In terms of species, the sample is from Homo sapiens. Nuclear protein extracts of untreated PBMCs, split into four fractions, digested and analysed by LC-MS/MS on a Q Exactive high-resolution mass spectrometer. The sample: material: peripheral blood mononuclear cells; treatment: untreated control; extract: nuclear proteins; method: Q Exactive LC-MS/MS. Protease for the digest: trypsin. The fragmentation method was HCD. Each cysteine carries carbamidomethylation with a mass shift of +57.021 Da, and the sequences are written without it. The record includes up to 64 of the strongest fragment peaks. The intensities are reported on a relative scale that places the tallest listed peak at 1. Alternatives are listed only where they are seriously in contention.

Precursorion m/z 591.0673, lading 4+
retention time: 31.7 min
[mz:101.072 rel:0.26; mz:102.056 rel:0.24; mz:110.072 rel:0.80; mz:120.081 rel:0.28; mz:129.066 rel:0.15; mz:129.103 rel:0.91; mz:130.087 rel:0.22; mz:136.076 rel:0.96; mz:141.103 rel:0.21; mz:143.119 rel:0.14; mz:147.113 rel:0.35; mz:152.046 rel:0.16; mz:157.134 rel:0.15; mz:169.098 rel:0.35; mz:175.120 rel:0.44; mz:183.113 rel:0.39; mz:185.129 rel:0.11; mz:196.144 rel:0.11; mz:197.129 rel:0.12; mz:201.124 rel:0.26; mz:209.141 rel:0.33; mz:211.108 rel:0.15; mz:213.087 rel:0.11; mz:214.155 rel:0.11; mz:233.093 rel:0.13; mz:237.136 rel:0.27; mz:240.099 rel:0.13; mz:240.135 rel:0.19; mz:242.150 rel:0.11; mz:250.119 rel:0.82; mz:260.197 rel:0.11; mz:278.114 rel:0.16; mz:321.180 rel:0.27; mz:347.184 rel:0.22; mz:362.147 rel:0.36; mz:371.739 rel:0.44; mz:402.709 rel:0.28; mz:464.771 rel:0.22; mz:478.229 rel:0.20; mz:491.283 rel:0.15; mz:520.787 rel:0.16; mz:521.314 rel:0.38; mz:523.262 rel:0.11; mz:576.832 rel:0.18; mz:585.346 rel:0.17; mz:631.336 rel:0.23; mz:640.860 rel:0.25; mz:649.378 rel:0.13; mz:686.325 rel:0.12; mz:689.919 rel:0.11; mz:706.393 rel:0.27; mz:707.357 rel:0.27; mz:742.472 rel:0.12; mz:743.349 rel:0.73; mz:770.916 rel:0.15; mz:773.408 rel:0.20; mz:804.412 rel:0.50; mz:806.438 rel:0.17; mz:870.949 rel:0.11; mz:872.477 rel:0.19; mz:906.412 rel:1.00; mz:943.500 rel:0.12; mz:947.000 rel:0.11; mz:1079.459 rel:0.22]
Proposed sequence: HVQKQEAENQQLADAVLAGRR (very high)
Molecular formula: C98H165N35O33 | Intensity explained: 36% | Bond coverage: 12 of 20 | Organism: Homo sapiens | Precursor neutral mass: 2360.240 Da
Ion assignments:
101.072: imm. Q
102.056: imm. E
110.072: imm. H
130.087: y3(3+)
175.120: y1
209.141: a2
237.136: b2
242.150: int. LAG
347.184: b3-H2O
371.739: y7(2+)
402.709: b7-NH3(2+)
464.771: y9(2+)
521.314: y10(2+)
576.832: y11-NH3(2+)
585.346: y11(2+)
640.860: y12-NH3(2+)
649.378: y12(2+)
706.393: y13(2+)
742.472: y7
770.916: y14(2+)
804.412: b7-NH3
806.438: y15(2+)
870.949: y16(2+)